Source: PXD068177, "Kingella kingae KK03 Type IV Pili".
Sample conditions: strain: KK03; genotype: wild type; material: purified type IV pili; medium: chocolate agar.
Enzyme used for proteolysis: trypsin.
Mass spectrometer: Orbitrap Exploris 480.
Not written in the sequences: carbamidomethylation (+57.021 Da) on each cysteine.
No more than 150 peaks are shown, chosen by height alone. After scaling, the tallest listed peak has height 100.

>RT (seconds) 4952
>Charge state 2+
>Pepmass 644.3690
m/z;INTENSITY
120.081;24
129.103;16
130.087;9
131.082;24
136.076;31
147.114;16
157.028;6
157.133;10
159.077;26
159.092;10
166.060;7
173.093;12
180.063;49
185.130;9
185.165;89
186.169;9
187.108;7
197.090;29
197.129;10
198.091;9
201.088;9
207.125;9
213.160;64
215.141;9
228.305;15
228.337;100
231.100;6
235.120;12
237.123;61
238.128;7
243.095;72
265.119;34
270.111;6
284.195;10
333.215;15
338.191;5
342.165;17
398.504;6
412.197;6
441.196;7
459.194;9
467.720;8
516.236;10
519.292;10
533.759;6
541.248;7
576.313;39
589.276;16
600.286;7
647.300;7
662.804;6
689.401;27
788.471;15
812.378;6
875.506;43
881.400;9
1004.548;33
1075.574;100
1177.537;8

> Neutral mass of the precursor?
Multiplying (m/z − 1.00728) by 2 gives a neutral mass of 1286.723 Da.

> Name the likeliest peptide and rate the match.
VLAESVLGWSVK (prob. 0.99)

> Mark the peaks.
147.114: y1 | 333.215: y3 | 519.292: y4 | 576.313: y5 | 689.401: y6 | 788.471: y7 | 875.506: y8 | 1004.548: y9 | 1075.574: y10 | 213.160: b2 | 284.195: b3 | 129.103: y1-H2O | 130.087: y1-NH3 | 185.165: a2 | 159.092: imm. W | 186.169: a2 13C

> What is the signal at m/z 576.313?
The signal at m/z 576.313 is annotated y5: the last 5 residues (GWSVK), charge 1+.